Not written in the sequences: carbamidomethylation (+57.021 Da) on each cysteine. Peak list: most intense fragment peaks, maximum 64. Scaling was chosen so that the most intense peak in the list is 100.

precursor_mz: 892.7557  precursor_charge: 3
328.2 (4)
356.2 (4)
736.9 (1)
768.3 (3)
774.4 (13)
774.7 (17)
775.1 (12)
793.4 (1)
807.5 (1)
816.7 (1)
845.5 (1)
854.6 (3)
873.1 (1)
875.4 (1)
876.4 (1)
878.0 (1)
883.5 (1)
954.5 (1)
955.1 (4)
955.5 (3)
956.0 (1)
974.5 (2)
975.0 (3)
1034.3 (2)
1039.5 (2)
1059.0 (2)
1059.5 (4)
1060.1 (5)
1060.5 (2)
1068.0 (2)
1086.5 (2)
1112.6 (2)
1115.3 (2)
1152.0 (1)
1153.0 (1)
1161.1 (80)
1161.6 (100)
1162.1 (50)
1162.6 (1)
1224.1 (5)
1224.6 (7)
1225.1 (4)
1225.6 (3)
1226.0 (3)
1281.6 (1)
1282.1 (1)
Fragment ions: 1086.5 [y10], 1161.1 [y21++], 774.7 [y21+++], 356.2 [b5], 328.2 [a5]
Suggested sequence: AAGGVPFEFNTIGVDDGIIMGHDGMR
Conf.: 0.90
PTMs: none
Molecular formula: C116H178N32O37S2
Calculated monoisotopic mass: 2675.2472 Da
Mass error: -0.7 ppm
Share of listed intensity explained: 30%
Bonds covered: 2 of 25
Protein: Dihydroxy-acid dehydratase (ilvD, A0A1E7YJZ1)
Location: 63-88
Organism: Acidithiobacillus caldus
Neutral mass: 2675.245 Da
Order not shown by the fragments: A1-V5, P6-D16, G17-R26

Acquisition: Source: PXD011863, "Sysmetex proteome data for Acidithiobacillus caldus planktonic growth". The sample was obtained from Acidithiobacillus caldus. Recorded for this sample: material: planktonic cells. Enzyme used for proteolysis: trypsin. Which instrument? LTQ Orbitrap Elite. The fragment scans are low resolution (about ±0.5 m/z).